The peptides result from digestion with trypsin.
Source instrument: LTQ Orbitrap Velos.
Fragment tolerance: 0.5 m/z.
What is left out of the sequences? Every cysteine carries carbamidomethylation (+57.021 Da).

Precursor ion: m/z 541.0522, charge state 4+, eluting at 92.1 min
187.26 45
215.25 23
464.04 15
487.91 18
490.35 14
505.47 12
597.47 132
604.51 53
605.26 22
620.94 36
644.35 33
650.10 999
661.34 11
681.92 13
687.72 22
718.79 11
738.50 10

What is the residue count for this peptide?
The peptide is 19 residues long.

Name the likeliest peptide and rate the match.
#1 TLSAPQKDIDILKSEISFR	99%

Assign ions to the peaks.
mz,ion
650.10,y17^3
597.47,y15^3
604.51,y10^2
620.94,y16^3
215.25,b2
687.72,y18^3

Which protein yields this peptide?
Apolipoprotein B (APOB, A0A8V0XV56), residues 4024 to 4042.

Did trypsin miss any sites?
The count is 2, after K7 and K13.

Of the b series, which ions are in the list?
b2.

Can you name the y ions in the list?
y10, y15, y16, y17 and y18.